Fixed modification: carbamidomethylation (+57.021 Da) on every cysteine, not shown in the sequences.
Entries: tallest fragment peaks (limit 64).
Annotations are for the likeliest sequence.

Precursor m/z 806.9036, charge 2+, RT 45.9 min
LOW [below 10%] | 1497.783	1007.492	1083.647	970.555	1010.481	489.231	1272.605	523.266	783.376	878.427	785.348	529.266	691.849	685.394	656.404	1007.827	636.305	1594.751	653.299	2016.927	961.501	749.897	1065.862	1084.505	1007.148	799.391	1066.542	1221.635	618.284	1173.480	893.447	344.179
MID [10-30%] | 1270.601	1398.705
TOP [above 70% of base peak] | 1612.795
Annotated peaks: 1010.481 = y8, 1270.601 = y10 +PY, 1398.705 = y11 +K, 1497.783 = y12 +V, 489.231 = y4-NH3, 636.305 = y5-NH3, 1612.795 = parent
ID: DVKPYLDEFLMDK [fairly confident]
Molecular formula: C74H113N15O23S; Error: +4.5 ppm; Bonds covered: 4 of 12; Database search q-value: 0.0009; Organism: Flavobacterium johnsoniae; Residues whose order the peaks leave open: P4-Y5, L6-K13

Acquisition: Species: Flavobacterium johnsoniae. Protein cleavage by trypsin. The spectra were recorded on timsTOF Pro.